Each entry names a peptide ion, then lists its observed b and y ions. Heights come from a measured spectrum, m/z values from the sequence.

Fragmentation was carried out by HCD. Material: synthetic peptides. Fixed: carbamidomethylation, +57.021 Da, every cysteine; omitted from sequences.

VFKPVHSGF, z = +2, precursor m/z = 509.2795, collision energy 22
-----
166.086:24% "y1"
247.144:33% "b2"
310.140:11% "y3"
354.713:5% "b6^2"
375.239:5% "b3"
386.211:64% "y7^2"
398.229:11% "b7^2"
426.740:21% "b8^2"
447.199:13% "y4"
459.745:38% "y8^2"
571.360:6% "b5"
643.320:100% "y6"
708.419:22% "b6"
771.415:76% "y7"
918.483:15% "y8"
-----

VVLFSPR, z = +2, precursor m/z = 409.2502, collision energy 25
-----
199.144:33% "b2"
272.172:2% "y2"
310.182:4% "y5^2"
312.228:3% "b3"
359.204:12% "y3"
506.272:33% "y4"
619.356:100% "y5"
718.425:8% "y6"
-----

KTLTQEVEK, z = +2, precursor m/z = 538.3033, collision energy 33
-----
147.113:36% "y1"
230.150:12% "b2"
276.155:21% "y2"
343.234:4% "b3"
375.224:18% "y3"
504.266:15% "y4"
572.340:4% "b5"
632.325:12% "y5"
701.383:18% "b6"
733.373:51% "y6"
800.451:13% "b7"
846.457:76% "y7"
929.494:25% "b8"
947.504:100% "y8"
-----

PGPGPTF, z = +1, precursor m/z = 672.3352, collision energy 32
-----
155.081:23% "b2"
166.086:8% "y1"
252.134:9% "b3"
267.134:6% "y2"
309.156:32% "b4"
364.187:52% "y3"
406.208:5% "b5"
421.208:14% "y4"
507.256:3% "b6"
518.261:100% "y5"
575.282:35% "y6"
-----

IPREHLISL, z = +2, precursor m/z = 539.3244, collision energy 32
-----
132.102:9% "y1"
219.134:32% "y2"
317.177:55% "b5^2"
332.218:4% "y3"
367.245:2% "b3"
373.719:100% "b6^2"
430.261:26% "b7^2"
473.777:15% "b8^2"
482.782:10% "y8^2"
496.288:3% "b4"
633.347:96% "b5"
746.431:78% "b6"
859.515:20% "b7"
867.505:2% "y7"
946.547:3% "b8"
964.557:16% "y8"
-----

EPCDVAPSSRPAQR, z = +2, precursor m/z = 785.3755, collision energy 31
-----
175.119:21% "y1"
449.746:7% "y8^2"
471.267:16% "y4"
485.265:5% "y9^2"
534.799:79% "y10^2"
592.313:5% "y11^2"
601.229:3% "b5"
672.328:5% "y12^2"
720.854:100% "y13^2"
898.485:8% "y8"
969.522:6% "y9"
1099.484:6% "b10"
1395.632:5% "b13"
-----

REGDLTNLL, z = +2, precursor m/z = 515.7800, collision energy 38
-----
132.102:18% "y1"
245.186:8% "y2"
286.151:2% "b2"
336.669:4% "b6^2"
343.172:2% "b3"
393.691:1% "b7^2"
450.233:2% "b8^2"
458.199:69% "b4"
571.283:33% "b5"
672.331:17% "b6"
786.374:100% "b7"
899.458:5% "b8"
-----

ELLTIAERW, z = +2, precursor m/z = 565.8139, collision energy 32
-----
205.097:6% "y1"
243.134:43% "b2"
356.218:8% "b3"
361.198:9% "y2"
457.266:5% "b4"
490.241:13% "y3"
561.278:92% "y4"
674.362:67% "y5"
775.410:100% "y6"
888.494:61% "y7"
926.531:2% "b8"
-----

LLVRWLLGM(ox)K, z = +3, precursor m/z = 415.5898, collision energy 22
-----
227.175:11% "b2"
232.631:2% "y4^2"
351.170:7% "y3"
391.258:2% "b6^2"
460.263:5% "y7^2"
464.254:10% "y4"
509.797:100% "y8^2"
566.339:47% "y9^2"
668.424:5% "b5"
781.508:4% "b6"
-----

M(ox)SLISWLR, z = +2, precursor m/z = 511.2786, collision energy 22
-----
175.119:11% "y1"
235.075:52% "b2"
288.203:9% "y2"
348.159:60% "b3"
394.245:3% "y6^2"
461.243:23% "b4"
474.282:17% "y3"
548.275:4% "b5"
561.314:100% "y4"
674.398:98% "y5"
787.482:47% "y6"
847.438:3% "b7"
874.515:17% "y7"
-----

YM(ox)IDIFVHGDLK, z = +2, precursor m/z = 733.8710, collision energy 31
-----
147.113:17% "y1"
260.197:41% "y2"
311.106:100% "b2"
375.224:4% "y3"
424.190:12% "b3"
432.245:31% "y4"
522.280:5% "y9^2"
539.217:29% "b4"
569.304:69% "y5"
578.822:6% "y10^2"
604.276:1% "b10^2"
652.339:14% "y11^2"
668.373:28% "y6"
799.370:4% "b6"
815.441:62% "y7"
898.438:9% "b7"
928.525:39% "y8"
1035.497:2% "b8"
1043.552:74% "y9"
1156.636:98% "y10"
1207.545:9% "b10"
1303.672:1% "y11"
-----